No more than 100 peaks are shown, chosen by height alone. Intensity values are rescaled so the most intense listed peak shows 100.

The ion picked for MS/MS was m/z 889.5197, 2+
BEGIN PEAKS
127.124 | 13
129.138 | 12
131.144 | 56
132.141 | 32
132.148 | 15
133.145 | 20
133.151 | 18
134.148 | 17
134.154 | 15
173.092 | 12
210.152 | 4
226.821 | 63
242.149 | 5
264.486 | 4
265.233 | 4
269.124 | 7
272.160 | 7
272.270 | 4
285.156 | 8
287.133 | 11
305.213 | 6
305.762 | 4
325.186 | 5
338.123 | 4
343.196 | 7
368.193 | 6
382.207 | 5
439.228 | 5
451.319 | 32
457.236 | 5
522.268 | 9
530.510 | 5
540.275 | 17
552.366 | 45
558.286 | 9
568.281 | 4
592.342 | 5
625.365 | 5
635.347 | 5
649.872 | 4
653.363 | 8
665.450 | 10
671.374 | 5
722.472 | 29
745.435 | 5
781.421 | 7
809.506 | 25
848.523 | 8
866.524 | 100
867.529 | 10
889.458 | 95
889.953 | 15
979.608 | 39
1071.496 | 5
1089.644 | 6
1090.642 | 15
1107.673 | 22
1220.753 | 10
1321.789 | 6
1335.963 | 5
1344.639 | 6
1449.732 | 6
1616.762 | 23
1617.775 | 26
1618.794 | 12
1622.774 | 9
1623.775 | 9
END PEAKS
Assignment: TAVGQTIQIGSGITK(tmtpro) [high]
Monoisotopic mass: 1777.0270 Da | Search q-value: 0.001 | Precursor neutral mass: 1777.025 Da | Stretches of unproven order: T1-A2, G4-Q5
Annotated peaks:
127.124 → tag reporter
129.138 → tag reporter
131.144 → tag reporter
132.141 → tag reporter
132.148 → tag reporter
133.145 → tag reporter
133.151 → tag reporter
134.148 → tag reporter
134.154 → tag reporter
173.092 → b2
242.149 → int(IQ)
269.124 → int(GQT-H2O)
272.160 → b3
285.156 → int(VGQ)
287.133 → int(GQT)
305.213 → whole tag
325.186 → int(QTI-H2O)
343.196 → int(QTI)
439.228 → b5-H2O
451.319 → y1
457.236 → b5
540.275 → b6-H2O
552.366 → y2
558.286 → b6
653.363 → b7-H2O
665.450 → y3
671.374 → b7
722.472 → y4
745.435 → y12-NH3^2+
781.421 → b8-H2O
809.506 → y5
866.524 → y6
867.529 → y6 M+1
979.608 → y7
1090.642 → y8-NH3
1107.673 → y8
1220.753 → y9
1321.789 → y10

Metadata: Digestion: trypsin. The mass spectrometer was Orbitrap Fusion Lumos.